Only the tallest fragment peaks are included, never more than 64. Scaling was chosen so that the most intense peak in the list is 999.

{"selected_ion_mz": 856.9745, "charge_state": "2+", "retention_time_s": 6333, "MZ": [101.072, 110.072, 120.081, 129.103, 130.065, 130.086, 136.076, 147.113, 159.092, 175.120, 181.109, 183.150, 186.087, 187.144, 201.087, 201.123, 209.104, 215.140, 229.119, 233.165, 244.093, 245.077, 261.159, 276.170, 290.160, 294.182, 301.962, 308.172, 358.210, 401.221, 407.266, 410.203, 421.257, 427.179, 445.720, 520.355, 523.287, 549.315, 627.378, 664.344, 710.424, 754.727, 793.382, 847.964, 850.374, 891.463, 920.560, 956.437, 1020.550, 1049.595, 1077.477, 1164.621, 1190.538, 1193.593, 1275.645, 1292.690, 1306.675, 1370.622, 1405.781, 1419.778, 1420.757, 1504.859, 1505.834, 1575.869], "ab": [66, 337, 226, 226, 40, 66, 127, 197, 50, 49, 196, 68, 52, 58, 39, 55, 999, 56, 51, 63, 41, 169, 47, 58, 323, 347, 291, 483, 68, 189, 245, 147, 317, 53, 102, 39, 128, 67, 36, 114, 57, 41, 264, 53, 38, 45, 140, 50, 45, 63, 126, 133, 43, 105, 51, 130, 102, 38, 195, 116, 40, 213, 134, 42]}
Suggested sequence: HAVIQDEPLW[+3.9949]IIFK - 0.90
Theoretical neutral mass: 1711.9297 Da
Error: +2.7 ppm
Share of listed intensity explained: 78%
Cleavages seen: 13 of 13
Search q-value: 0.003
Labelled peaks:
  101.072 imm. Q
  110.072 imm. H
  120.081 imm. F
  129.103 y1-H2O
  130.086 y1-NH3
  147.113 y1
  159.092 imm. W
  181.109 a2
  209.104 b2
  233.165 int IF-CO
  244.093 int QD
  245.077 int DE
  261.159 int IF
  276.170 y2-H2O
  290.160 b3-H2O
  294.182 y2
  308.172 b3
  401.221 int PLW[+3.9949]
  407.266 y3
  421.257 b4
  445.720 b8++
  520.355 y4
  549.315 b5
  664.344 b6
  710.424 y5
  793.382 b7
  847.964 prec-H2O++
  920.560 y7
  1049.595 y8
  1164.621 y9
  1193.593 b10
  1275.645 y10-NH3
  1292.690 y10
  1306.675 b11
  1405.781 y11
  1419.778 b12
  1504.859 y12
  1575.869 y13

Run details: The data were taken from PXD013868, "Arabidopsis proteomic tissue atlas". Derived from Arabidopsis thaliana. Sample details: strain: Columbia-0; genotype: wild type. Peptides were produced with trypsin as the protease. The fragmentation method was HCD, and the measurements were made on Q Exactive HF.